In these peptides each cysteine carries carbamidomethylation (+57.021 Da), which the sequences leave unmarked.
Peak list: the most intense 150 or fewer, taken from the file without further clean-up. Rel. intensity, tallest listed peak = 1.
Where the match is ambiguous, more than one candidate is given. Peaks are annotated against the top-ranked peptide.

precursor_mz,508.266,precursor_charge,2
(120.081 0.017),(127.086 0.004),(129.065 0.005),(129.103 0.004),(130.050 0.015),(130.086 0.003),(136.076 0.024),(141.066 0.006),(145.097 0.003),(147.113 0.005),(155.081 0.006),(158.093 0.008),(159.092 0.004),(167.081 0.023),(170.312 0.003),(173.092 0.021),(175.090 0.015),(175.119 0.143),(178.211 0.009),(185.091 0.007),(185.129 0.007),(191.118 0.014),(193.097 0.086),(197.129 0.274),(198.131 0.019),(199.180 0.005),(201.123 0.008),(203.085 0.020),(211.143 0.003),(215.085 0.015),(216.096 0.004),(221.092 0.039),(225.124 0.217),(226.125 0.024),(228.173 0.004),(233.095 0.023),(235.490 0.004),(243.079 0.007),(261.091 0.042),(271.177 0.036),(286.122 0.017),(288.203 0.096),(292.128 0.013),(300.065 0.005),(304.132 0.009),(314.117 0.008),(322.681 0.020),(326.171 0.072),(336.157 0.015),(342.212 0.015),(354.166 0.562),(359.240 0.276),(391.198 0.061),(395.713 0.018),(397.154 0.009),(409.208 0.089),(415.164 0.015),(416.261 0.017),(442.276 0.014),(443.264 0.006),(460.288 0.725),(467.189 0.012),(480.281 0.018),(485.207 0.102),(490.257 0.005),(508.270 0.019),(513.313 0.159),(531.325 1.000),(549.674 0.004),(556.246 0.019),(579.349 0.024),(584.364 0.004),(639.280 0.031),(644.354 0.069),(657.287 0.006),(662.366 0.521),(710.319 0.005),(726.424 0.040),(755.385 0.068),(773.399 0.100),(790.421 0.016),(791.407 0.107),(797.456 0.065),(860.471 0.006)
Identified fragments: 145.097 -> AT-CO internal | 155.081 -> AT-H2O internal | 158.093 -> y1-NH3+ | 173.092 -> AT internal | 175.090 -> MA-CO internal | 175.119 -> y1+ | 185.129 -> AL internal | 197.129 -> a2+ | 198.131 -> a2+ 13C | 203.085 -> MA internal | 225.124 -> b2+ | 226.125 -> b2+ 13C | 233.095 -> EM-CO internal | 243.079 -> EM-H2O internal | 261.091 -> EM internal | 271.177 -> y2-NH3+ | 286.122 -> MAT-H2O internal | 288.203 -> y2+ | 304.132 -> MAT internal | 322.681 -> y6-H2O++ | 326.171 -> a3+ | 336.157 -> b3-H2O+ | 342.212 -> y3-NH3+ | 354.166 -> b3+ | 359.240 -> y3+ | 442.276 -> y4-H2O+ | 443.264 -> y4-NH3+ | 460.288 -> y4+ | 485.207 -> b4+ | 513.313 -> y5-H2O+ | 531.325 -> y5+ | 556.246 -> b5+ | 639.280 -> b6-H2O+ | 644.354 -> y6-H2O+ | 657.287 -> b6+ | 662.366 -> y6+ | 710.319 -> b7-H2O+ | 773.399 -> y7-H2O+ | 791.407 -> y7+
Candidates: {"[Gln->pyro-Glu]-QLEMATALR": "99%"}
Calculated mass: 1014.5168 Da | Explained intensity: 85% | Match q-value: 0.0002 | Protein's organism: Trichoplusia ni

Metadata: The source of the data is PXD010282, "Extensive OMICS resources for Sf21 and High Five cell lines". The study's record names Spodoptera frugiperda and Trichoplusia ni. The sample: strain: High Five; material: cells; extract: tryptic peptides, high pH reversed-phase prefractionated; method: MaxQuant Andromeda peak list, HCD FTMS. Digested with trypsin. The peak lists were processed by MaxQuant, which moves fragments of known charge to their 1+ m/z.